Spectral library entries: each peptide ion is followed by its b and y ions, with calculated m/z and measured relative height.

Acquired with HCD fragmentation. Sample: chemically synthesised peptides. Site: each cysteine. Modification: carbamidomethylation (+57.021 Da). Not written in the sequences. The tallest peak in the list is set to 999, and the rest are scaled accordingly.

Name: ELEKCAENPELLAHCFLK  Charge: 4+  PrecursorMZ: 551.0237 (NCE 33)
147.113	308	y1
243.134	106	b2
260.197	100	y2
352.681	69	y5 2+
372.177	25	b3
388.200	74	y6 2+
407.265	34	y3
409.890	533	y10 3+
444.742	86	y7 2+
501.284	191	y8 2+
565.805	159	y9 2+
567.296	287	y4
610.639	63	y15 3+
614.331	999	y10 2+
653.654	33	y16 3+
660.302	19	b5
671.353	157	y11 2+
704.355	322	y5
731.339	29	b6
771.393	28	y13 2+
775.392	375	y6
851.408	48	y14 2+
888.476	279	y7
974.425	27	b8
1001.560	203	y8
1130.603	78	y9
1227.655	32	y10

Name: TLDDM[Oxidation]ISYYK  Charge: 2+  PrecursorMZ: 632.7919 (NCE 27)
147.113	74	y1
215.139	392	b2
310.176	110	y2
330.166	73	b3
410.699	5	y6 2+
445.193	25	b4
468.213	7	y7 2+
473.239	81	y3
525.726	22	y8 2+
560.271	177	y4
582.268	85	y9 2+
673.356	84	y5
705.312	9	b6
792.344	8	b7
820.391	68	y6
935.418	154	y7
955.408	6	b8
1050.445	999	y8
1118.471	4	b9
1163.529	31	y9

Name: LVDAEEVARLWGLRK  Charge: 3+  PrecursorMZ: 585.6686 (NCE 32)
147.113	4	y1
213.160	86	b2
303.214	1	y2
328.187	28	b3
399.224	4	b4
464.796	6	y7 2+
473.319	6	y4
492.261	3	b9 2+
500.314	11	y8 2+
549.848	24	y9 2+
614.370	56	y10 2+
657.309	2	b6
659.399	6	y5
678.891	71	y11 2+
714.410	164	y12 2+
771.923	999	y13 2+
821.457	166	y14 2+

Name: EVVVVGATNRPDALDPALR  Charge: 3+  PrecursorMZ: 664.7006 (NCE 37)
175.119	119	y1
229.118	270	b2
288.203	7	y2
328.187	157	b3
427.255	43	b4
456.293	999	y4
484.264	5	y9 2+
562.315	4	y10 2+
571.320	9	y5
619.330	7	b12 2+
619.336	7	y11 2+
669.860	17	y12 2+
684.404	8	y6
705.378	28	y13 2+
733.889	174	y14 2+
755.430	51	b8
755.441	51	y7
783.423	146	y15 2+
832.958	65	y16 2+
870.468	7	y8
882.492	41	y17 2+
967.521	63	y9
1237.654	5	b12
1237.665	5	y11
1308.691	57	b13

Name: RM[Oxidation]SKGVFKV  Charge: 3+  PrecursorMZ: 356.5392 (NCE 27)
118.086	999	y1
246.181	482	y2
260.139	175	b4 2+
304.144	158	b2
338.184	381	b6 2+
391.176	427	b3
393.250	468	y3
411.718	435	b7 2+
475.766	870	b8 2+
492.318	263	y4
519.271	231	b4
549.340	587	y5
576.292	155	b5
675.361	462	b6
822.429	456	b7

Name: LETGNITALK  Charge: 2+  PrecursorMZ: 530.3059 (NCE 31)
147.113	215	y1
243.134	580	b2
260.197	56	y2
331.234	87	y3
344.182	29	b3
409.243	35	y8 2+
432.282	169	y4
515.246	20	b5
545.366	44	y5
659.409	75	y6
716.430	193	y7
817.478	999	y8
946.520	228	y9

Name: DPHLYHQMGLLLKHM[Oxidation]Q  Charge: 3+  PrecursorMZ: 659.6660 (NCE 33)
147.076	999	y1
213.087	66	b2
294.112	253	y2
336.679	46	y5 2+
350.146	171	b3
393.221	74	y6 2+
431.171	457	y3
446.209	264	b7 2+
463.230	106	b4
540.240	247	b9 2+
559.266	275	y4
596.782	83	b10 2+
672.350	344	y5
676.352	131	y11 2+
757.884	170	y12 2+
763.352	105	b6
785.434	275	y6
814.426	236	y13 2+
882.955	84	y14 2+
955.539	201	y8
1086.580	112	y9

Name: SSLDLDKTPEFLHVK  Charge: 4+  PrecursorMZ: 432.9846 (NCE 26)
147.113	74	y1
175.071	310	b2
192.124	28	y3 2+
246.181	95	y2
248.666	28	y4 2+
258.150	3	y6 3+
288.155	9	b3
290.501	42	y7 3+
322.200	82	y5 2+
324.183	16	y8 3+
366.882	17	y9 3+
383.240	177	y3
403.182	57	b4
405.224	22	y10 3+
430.722	11	b8 2+
435.248	389	y7 2+
442.919	95	y11 3+
479.248	4	b9 2+
481.261	127	y12 3+
485.771	62	y8 2+
496.324	148	y4
516.266	15	b5
518.956	167	y13 3+
528.275	4	b14 3+
543.769	5	b10 2+
547.966	41	y14 3+
549.819	108	y9 2+
607.332	241	y10 2+
631.293	12	b6
643.393	241	y5
663.874	360	y11 2+
721.388	999	y12 2+
742.375	11	b13 2+
759.388	11	b7
772.435	81	y6
777.930	21	y13 2+
860.436	30	b8
869.488	418	y7
970.536	138	y8
1086.531	13	b10
1098.631	10	y9
1213.658	13	y10

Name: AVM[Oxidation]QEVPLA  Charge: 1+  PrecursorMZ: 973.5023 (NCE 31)
171.113	59	b2
300.192	143	y3
318.148	273	b3
399.260	66	y4
446.207	224	b4
575.249	999	b5
674.318	190	b6